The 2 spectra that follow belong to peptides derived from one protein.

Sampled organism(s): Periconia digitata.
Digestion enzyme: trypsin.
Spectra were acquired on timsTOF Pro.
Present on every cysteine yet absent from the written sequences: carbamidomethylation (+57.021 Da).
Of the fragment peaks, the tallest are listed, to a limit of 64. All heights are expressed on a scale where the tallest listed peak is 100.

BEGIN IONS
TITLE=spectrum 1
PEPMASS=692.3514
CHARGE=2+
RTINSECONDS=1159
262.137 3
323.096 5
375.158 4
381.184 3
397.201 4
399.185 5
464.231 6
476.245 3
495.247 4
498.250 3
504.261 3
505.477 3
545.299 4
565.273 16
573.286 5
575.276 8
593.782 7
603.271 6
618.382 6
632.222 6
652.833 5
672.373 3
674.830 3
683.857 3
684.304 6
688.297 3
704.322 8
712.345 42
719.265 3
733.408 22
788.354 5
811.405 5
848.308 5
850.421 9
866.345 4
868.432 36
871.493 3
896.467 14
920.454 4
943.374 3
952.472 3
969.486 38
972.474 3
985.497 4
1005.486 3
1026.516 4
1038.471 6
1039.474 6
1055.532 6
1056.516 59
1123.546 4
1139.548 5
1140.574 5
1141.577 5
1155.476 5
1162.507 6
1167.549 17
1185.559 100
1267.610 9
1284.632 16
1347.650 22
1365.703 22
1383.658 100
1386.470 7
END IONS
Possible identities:
* VVESTGVFTTTDK (prob. 0.99)
Fragment ions:
262.137,y_2
464.231,y_4
565.273,y_5
712.345,y_6
811.405,y_7
868.432,y_8
969.486,y_9
1056.516,y_10
1185.559,y_11
1284.632,y_12
573.286,b_6
920.454,b_9
850.421,y_8-H2O
952.472,y_9-NH3
476.245,y_9-H2O++
1039.474,y_10-NH3
1167.549,y_11-H2O
1267.610,y_12-NH3
397.201,b_4-H2O
498.250,b_5-H2O

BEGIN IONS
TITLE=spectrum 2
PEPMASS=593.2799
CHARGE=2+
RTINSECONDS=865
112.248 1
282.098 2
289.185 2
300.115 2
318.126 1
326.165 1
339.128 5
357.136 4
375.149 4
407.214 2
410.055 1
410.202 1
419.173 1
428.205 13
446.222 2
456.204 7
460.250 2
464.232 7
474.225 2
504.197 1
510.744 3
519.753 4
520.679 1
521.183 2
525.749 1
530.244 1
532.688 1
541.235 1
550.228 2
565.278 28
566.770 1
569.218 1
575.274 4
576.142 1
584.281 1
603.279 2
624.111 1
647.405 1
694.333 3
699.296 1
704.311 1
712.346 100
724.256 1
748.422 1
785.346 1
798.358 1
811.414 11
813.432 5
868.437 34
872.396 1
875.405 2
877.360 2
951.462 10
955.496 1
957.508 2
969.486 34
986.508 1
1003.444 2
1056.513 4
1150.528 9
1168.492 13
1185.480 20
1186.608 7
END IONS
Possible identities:
* ESTGVFTTTDK (prob. 0.99)
Fragment ions:
464.232,y_4
565.278,y_5
712.346,y_6
811.414,y_7
868.437,y_8
969.486,y_9
1056.513,y_10
318.126,b_3
375.149,b_4
446.222,y_4-H2O
694.333,y_6-H2O
951.462,y_9-H2O
519.753,y_10-H2O++
300.115,b_3-H2O
357.136,b_4-H2O
456.204,b_5-H2O
603.279,b_6-H2O
584.281,p-H2O++
419.173,internal TTTD

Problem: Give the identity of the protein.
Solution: Glyceraldehyde-3-phosphate dehydrogenase (PDIGIT_LOCUS4176, A0A9W4U990).

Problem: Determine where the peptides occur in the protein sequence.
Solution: VVESTGVFTTTDK (94-106), ESTGVFTTTDK (96-106).

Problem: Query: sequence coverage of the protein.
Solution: They cover 4% of the protein, 13 of its 337 residues.